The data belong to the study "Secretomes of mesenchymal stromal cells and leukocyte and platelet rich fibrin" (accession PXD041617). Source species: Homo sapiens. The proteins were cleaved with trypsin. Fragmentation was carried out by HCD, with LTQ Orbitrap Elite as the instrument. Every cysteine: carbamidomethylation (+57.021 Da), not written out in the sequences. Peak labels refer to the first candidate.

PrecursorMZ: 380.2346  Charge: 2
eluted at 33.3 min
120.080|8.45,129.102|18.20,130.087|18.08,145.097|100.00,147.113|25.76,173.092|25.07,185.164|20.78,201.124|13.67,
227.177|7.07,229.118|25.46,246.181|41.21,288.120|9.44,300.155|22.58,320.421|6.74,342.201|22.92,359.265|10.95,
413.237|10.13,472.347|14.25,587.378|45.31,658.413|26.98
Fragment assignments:
| m/z | ion |
|---|---|
| 147.11 | y1 +K |
| 246.18 | y2 +V |
| 359.27 | y3 +I |
| 472.35 | y4 +L |
| 587.38 | y5 +D |
| 658.41 | y6 +A |
| 173.09 | b2 +TA |
| 288.12 | b3 +D |
| 129.10 | y1-H2O |
| 130.09 | y1-NH3 |
| 145.10 | a2 |
| 201.12 | internal-DL-CO |
| 227.18 | internal-LI |
| 229.12 | internal-DL |
| 300.16 | internal-ADL |
| 342.20 | internal-DLI |
| 413.24 | internal-ADLI |
Potential peptides:
- TADLIVK (prob. 0.99)
Mods: none; Molecular formula: C34H62N8O11; Calculated mass: 758.4538 Da; Backbone bonds with an ion: 6 of 6; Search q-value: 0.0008; Protein: Carboxypeptidase B2 (CPB2, Q96IY4); Position in protein: 58-64; Protein's organism: Homo sapiens; Neutral mass: 758.455 Da; Peptide ends: one end was not made by the enzyme; Order not fixed by the main ion series: none